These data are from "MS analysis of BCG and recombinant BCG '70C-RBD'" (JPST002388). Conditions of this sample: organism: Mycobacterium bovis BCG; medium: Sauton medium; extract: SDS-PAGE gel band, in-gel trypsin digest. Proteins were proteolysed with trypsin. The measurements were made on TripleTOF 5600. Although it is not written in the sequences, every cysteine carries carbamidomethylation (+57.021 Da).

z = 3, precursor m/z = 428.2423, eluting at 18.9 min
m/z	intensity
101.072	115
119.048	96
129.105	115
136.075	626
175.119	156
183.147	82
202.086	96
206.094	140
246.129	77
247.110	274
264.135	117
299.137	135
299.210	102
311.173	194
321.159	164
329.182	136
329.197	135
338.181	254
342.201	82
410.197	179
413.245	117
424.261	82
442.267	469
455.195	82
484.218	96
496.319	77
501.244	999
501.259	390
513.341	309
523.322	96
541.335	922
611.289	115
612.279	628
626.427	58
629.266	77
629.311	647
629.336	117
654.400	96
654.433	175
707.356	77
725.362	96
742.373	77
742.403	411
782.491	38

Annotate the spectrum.
175.12 = y1 +R, 338.18 = y2 +Y, 501.24 = y3 +Y, 629.31 = y4 +Q, 742.40 = y5 +L, 329.18 = b3 +KAE, 442.27 = b4 +I, 541.34 = b5 +V, 782.49 = b7 +LQ, 321.16 = y2-NH3, 484.22 = y3-NH3, 612.28 = y4-NH3, 725.36 = y5-NH3, 311.17 = b3-H2O, 424.26 = b4-H2O, 523.32 = b5-H2O, 513.34 = a5, 342.20 = EIV internal, 455.20 = QYY internal, 101.07 = immonium Q, 136.08 = immonium Y

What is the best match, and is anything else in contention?
KAEIVLQYYR [firm, 99%]

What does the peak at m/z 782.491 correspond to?
Ion b7 is the peak at m/z 782.491: the first 7 residues (KAEIVLQ), charge 1+.

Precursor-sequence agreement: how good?
theoretical_mz=428.2433; error=-2.4 ppm.

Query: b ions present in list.
b3, b4, b5 and b7.

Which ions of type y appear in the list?
y1, y2, y3, y4 and y5.